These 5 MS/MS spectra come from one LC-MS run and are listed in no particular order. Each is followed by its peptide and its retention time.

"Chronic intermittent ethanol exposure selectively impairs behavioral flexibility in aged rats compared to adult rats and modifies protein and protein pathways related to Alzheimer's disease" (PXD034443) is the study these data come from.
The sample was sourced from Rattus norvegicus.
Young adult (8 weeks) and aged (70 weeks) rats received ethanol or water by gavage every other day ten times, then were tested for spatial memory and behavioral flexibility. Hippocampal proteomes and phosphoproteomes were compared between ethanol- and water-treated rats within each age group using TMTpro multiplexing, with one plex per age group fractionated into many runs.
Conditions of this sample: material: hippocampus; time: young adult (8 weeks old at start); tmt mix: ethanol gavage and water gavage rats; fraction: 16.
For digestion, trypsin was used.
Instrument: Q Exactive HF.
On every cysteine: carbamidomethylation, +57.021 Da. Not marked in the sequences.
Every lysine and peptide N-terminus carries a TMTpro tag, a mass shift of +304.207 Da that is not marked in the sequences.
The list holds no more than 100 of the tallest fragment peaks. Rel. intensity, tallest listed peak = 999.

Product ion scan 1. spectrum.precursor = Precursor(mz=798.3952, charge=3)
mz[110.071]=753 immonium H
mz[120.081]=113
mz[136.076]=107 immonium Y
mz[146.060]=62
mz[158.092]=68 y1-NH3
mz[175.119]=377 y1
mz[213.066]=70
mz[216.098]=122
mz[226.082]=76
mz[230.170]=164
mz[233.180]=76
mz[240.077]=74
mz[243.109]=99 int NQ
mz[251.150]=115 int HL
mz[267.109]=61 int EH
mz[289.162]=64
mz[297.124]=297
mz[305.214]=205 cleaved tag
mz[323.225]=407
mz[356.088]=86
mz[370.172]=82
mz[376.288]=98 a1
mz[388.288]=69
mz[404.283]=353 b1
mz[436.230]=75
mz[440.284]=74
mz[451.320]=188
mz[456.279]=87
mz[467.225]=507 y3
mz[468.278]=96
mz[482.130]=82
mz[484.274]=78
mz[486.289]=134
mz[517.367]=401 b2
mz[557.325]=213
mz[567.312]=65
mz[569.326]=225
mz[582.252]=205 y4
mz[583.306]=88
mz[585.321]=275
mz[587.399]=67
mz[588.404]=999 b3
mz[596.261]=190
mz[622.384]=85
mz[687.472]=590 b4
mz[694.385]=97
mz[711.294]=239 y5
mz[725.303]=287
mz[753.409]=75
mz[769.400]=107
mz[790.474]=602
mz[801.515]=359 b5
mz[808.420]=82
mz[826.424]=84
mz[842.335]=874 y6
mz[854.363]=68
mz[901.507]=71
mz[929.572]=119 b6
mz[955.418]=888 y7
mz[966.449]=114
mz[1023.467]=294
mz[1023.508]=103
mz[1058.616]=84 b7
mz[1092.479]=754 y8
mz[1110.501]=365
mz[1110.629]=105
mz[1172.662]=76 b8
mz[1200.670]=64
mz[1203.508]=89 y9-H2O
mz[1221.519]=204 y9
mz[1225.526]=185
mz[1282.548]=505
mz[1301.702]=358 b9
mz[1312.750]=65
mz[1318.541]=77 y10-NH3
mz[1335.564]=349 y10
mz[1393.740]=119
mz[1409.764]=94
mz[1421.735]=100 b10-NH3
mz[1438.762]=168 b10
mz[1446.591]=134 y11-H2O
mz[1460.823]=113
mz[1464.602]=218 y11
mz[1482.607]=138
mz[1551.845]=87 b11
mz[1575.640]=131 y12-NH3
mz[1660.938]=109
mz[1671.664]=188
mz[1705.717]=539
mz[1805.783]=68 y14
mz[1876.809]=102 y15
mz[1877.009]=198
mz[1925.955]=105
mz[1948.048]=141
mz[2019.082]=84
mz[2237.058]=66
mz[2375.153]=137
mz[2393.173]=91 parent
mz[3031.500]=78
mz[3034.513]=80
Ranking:
- VLAVNQENEHLMEDYER (prob. 99%)
Elution time: 59.7 minutes

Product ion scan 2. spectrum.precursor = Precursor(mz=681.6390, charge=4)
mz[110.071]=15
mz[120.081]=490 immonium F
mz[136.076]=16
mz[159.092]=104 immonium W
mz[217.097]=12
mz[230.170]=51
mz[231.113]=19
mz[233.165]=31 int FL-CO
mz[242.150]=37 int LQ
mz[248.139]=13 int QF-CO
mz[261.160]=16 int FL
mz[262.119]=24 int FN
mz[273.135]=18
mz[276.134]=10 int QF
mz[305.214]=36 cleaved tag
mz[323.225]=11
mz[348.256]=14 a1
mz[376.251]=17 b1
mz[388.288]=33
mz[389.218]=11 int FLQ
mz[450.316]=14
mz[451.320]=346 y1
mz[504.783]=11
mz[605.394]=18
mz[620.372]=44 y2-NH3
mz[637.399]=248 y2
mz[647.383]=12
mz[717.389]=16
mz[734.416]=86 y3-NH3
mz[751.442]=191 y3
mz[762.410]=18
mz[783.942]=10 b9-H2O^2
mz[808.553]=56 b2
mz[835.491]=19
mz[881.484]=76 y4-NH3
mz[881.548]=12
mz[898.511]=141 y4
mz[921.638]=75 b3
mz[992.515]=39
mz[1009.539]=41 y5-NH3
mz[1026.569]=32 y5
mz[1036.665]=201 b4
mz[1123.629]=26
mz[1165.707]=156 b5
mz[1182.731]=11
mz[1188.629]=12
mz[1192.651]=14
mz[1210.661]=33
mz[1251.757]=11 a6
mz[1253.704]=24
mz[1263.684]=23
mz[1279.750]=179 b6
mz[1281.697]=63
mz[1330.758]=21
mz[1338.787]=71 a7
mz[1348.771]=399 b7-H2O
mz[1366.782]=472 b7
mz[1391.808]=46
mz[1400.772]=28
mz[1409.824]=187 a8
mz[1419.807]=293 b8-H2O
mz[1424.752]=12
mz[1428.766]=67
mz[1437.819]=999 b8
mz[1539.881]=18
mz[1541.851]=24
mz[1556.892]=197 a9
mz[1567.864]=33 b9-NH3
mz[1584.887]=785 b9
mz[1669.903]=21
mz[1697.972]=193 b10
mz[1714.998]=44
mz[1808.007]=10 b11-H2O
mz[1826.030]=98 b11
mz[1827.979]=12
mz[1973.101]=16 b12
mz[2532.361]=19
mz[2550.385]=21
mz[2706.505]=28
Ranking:
- AKLDENSAFLQFNWK (prob. 99%)
Elution time: 82.6 minutes

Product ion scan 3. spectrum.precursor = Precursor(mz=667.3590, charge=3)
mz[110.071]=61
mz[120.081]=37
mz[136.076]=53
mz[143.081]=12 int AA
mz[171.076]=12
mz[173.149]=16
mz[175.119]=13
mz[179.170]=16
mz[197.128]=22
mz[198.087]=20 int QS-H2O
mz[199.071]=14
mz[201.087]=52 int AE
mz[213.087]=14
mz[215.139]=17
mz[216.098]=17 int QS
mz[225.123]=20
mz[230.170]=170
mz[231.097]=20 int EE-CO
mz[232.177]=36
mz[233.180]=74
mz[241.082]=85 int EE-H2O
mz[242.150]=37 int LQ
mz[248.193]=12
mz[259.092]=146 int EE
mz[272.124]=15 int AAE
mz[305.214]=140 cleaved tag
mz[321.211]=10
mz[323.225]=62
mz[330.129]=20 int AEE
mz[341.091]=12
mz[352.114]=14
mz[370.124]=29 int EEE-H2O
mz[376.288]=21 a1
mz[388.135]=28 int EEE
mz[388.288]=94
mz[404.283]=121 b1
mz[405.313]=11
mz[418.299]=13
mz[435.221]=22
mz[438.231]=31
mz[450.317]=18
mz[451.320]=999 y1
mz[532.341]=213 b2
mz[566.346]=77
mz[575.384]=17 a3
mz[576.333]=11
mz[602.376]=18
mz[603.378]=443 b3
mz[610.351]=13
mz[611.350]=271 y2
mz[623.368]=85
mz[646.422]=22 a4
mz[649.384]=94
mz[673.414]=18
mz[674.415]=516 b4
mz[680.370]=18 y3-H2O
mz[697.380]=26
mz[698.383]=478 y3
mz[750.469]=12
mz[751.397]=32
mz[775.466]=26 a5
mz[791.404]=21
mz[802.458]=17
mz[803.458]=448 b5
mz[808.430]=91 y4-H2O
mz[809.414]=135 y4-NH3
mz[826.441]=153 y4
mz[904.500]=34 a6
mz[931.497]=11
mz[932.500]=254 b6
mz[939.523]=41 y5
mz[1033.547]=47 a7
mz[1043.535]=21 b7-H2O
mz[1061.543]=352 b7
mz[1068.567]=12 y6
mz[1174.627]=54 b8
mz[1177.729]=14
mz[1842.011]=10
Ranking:
- VQAAEEELQSCK (prob. 99%)
Elution time: 58.8 minutes

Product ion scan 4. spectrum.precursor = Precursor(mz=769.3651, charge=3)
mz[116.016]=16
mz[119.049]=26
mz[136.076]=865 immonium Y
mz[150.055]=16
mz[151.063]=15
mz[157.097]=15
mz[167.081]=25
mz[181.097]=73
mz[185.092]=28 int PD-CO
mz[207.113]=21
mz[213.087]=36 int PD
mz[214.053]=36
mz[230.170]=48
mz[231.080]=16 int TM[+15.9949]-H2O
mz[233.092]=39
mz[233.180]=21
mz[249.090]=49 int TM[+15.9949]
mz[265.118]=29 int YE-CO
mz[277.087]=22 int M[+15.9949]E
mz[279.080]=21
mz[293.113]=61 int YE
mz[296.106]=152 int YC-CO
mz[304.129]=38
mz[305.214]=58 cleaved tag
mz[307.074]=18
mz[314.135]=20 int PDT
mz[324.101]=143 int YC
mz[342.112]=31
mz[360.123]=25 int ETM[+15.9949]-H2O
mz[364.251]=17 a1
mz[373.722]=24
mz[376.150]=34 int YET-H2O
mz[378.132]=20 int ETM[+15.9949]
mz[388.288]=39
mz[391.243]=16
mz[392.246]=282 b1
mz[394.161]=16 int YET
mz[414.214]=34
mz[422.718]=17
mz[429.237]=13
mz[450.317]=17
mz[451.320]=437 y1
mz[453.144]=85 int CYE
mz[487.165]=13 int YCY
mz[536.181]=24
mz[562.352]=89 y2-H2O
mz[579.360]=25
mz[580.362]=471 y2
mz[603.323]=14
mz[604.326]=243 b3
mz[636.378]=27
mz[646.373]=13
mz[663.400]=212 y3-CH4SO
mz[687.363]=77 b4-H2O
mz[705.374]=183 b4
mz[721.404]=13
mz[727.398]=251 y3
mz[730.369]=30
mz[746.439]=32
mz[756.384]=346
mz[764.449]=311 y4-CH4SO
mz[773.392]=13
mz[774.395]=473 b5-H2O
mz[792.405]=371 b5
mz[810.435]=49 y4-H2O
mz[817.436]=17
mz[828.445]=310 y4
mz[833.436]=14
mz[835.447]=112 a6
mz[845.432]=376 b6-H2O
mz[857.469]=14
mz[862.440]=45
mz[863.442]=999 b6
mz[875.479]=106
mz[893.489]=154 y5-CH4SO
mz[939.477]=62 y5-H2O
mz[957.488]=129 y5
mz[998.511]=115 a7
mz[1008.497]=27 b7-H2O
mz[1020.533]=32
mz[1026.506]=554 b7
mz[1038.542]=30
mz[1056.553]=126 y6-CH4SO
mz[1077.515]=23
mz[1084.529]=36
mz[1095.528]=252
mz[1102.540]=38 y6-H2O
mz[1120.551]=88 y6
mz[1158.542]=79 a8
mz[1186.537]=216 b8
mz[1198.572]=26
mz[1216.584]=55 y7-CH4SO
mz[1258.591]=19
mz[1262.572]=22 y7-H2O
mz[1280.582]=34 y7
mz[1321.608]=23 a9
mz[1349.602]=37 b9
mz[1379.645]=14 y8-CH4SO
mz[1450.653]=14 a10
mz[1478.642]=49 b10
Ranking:
- SPDTSAYCYETM[+15.9949]EK (prob. 99%)
Elution time: 48.0 minutes

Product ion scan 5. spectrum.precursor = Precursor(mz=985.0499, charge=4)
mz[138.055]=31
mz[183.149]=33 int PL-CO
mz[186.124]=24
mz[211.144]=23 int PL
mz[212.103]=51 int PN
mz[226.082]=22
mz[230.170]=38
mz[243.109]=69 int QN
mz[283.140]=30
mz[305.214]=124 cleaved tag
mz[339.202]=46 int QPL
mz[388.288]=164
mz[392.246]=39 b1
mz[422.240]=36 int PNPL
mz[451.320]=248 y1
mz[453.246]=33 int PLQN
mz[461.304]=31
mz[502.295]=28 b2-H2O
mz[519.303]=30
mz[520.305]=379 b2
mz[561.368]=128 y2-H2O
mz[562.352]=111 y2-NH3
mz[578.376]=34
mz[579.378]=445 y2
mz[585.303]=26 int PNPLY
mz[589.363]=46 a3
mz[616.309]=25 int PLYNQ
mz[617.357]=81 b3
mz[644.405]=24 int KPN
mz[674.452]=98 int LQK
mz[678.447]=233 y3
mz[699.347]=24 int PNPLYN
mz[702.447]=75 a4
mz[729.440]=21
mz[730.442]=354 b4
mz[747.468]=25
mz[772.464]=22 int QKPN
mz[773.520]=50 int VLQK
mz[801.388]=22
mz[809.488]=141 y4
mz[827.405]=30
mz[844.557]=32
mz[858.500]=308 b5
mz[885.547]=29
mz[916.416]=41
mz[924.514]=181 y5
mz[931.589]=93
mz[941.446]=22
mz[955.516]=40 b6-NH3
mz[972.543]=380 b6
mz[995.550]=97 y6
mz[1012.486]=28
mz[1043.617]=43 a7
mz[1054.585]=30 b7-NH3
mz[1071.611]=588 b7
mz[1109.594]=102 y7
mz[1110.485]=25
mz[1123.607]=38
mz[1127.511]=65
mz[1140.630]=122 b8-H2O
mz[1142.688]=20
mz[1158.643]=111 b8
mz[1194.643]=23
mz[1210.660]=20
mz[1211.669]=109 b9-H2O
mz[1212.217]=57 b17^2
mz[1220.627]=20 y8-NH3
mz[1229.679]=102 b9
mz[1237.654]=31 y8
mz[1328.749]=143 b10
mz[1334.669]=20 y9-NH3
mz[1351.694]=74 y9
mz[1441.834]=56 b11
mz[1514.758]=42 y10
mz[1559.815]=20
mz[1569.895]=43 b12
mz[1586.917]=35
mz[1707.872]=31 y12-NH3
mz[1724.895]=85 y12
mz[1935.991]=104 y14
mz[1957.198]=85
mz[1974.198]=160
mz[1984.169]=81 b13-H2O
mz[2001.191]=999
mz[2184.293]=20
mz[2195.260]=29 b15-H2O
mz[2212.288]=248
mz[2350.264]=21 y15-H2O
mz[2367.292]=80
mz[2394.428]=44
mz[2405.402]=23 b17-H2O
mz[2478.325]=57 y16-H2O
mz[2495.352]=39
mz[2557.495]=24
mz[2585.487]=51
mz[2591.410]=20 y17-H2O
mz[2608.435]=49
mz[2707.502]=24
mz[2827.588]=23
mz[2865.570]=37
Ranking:
- SQPLQNVSAVLQKPNPLYNQNADMVQK (prob. 99%)
Elution time: 80.8 minutes